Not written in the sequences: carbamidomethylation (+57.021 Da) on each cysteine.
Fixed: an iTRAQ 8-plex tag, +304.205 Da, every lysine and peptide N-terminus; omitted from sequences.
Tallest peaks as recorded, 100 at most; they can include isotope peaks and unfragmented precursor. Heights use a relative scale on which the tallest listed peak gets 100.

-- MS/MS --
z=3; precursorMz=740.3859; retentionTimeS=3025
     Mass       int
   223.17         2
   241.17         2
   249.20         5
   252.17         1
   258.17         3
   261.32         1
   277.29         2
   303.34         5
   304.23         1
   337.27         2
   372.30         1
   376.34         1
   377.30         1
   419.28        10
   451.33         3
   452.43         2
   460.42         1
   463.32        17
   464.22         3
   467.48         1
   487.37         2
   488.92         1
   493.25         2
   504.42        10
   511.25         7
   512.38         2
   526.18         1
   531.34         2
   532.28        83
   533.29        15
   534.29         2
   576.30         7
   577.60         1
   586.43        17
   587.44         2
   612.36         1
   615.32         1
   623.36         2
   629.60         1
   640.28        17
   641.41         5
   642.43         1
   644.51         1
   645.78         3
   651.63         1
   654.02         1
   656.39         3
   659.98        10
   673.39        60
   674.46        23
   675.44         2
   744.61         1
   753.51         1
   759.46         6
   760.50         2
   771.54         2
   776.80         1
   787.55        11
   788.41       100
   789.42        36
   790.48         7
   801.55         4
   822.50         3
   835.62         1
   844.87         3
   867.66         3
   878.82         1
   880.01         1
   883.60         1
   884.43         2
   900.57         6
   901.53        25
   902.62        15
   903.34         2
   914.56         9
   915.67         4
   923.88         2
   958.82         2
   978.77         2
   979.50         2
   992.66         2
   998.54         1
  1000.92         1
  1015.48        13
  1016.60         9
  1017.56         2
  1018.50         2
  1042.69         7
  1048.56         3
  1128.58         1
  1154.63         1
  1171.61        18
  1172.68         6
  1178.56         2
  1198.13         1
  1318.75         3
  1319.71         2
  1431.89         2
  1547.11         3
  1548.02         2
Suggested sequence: NIPN(deam)GLQEFLDPLCQR
Chance of being right: 0.90
Molecular formula: C90[13C]7H155N26[15N]O30S; Matched intensity: 72%; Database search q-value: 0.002; Order not fixed by the main ion series: P3-G5, Q15-R16
Assigned peaks:
y2: 303.34
y3: 463.32
y4: 576.30
y5: 673.39
y5^2: 337.27
y6: 788.41
y7: 901.53
y7^2: 451.33
y8: 1048.56
b1: 419.28
b2: 532.28
b5: 801.55
b6: 914.56
b7: 1042.69
b8: 1171.61
b8^2: 586.43
b9: 1318.75
b9^2: 659.98
b12^2: 822.50
y5-17: 656.39
a2: 504.42
y3 iso1: 464.22
b2 iso1: 533.29
y5 iso1: 674.46
y6 iso1: 789.42
y7 iso1: 902.62
b6 iso1: 915.67
b8 iso1: 1172.68
b9 iso1: 1319.71

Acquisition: The sample analysed here came from Rattus rattus. Experimental condition: material: INS-1E insulinoma cells; strain: INS-1E. For digestion, trypsin was used. The peptide ions were fragmented by CID; the mass spectrometer was LTQ Orbitrap Velos. Fragment masses are of low resolution, good to about 0.5 m/z.